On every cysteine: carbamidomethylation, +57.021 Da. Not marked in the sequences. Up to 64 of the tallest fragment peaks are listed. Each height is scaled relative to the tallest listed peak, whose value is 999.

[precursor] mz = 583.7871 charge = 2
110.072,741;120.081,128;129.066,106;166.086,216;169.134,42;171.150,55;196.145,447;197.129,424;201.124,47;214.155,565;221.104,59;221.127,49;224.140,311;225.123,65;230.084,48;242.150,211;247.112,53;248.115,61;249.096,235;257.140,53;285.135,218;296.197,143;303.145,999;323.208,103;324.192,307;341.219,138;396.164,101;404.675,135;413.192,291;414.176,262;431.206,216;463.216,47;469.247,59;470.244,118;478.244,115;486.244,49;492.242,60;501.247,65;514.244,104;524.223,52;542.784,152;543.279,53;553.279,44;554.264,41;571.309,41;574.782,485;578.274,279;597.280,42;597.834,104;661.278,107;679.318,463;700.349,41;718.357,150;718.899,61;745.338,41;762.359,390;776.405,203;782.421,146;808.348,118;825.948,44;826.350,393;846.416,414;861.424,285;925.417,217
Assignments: 110.072 -> imm H | 120.081 -> imm F | 166.086 -> y1 | 214.155 -> a2 | 224.140 -> b2-H2O | 225.123 -> b2-NH3 | 242.150 -> b2 | 247.112 -> internal-VM[Oxidation] | 285.135 -> y2-H2O | 303.145 -> y2 | 323.208 -> b3-H2O | 324.192 -> b3-NH3 | 341.219 -> b3 | 404.675 -> y6-H2O^2 | 413.192 -> y3-H2O | 414.176 -> y3-NH3 | 431.206 -> y3 | 463.216 -> y7^2 | 470.244 -> b4-H2O | 492.242 -> b8-H2O^2 | 501.247 -> b8^2 | 514.244 -> internal-TFQH | 574.782 -> precursor-H2O^2 | 578.274 -> y4 | 679.318 -> y5 | 718.357 -> b6-H2O | 762.359 -> y6-CH4SO | 808.348 -> y6-H2O | 826.350 -> y6 | 846.416 -> b7-H2O | 861.424 -> y7-CH4SO | 925.417 -> y7
Rank 1: QLVM[Oxidation]TFQHF
Posterior probability: 0.99
Could also be: nothing close
Elemental formula: C54H79N13O14S
Calculated monoisotopic mass: 1165.5590 Da
Error: +0.5 ppm
Bond coverage: 7 of 8
Source protein: Histone-lysine N-methyltransferase SMYD3 (SMYD3, Q9H7B4)
Residues: 146-154
Measured neutral mass: 1165.560 Da

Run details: The sample was prepared from Homo sapiens. Ions fragmented via HCD.